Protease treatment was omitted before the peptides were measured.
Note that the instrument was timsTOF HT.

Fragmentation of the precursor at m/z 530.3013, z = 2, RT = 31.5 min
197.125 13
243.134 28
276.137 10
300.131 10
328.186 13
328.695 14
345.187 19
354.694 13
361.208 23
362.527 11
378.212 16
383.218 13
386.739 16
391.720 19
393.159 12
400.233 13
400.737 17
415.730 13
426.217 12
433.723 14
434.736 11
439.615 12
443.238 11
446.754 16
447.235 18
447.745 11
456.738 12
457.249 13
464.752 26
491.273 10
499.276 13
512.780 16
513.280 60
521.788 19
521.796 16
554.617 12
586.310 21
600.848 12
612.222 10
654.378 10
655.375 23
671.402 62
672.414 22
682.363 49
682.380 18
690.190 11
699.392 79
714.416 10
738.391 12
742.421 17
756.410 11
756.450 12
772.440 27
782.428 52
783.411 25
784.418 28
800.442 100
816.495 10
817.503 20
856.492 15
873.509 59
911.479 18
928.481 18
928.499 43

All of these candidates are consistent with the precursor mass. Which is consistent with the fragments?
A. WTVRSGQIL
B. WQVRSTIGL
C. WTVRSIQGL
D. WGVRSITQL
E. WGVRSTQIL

Candidate D. Count the b and y ions that match: 4 for A, 3 for B, 4 for C, 9 for D and 6 for E.

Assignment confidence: secure, 99%
Peak identities:
361.208,y3
816.495,y7
873.509,y8
499.276,b4
586.310,b5
699.392,b6
800.442,b7
928.499,b8
464.752,b8++
243.134,y2-NH3
400.233,y7-NH3++
856.492,y8-NH3
682.363,b6-NH3
782.428,b7-H2O
783.411,b7-NH3
391.720,b7-H2O++
911.479,b8-NH3
671.402,a6
521.788,p-NH3++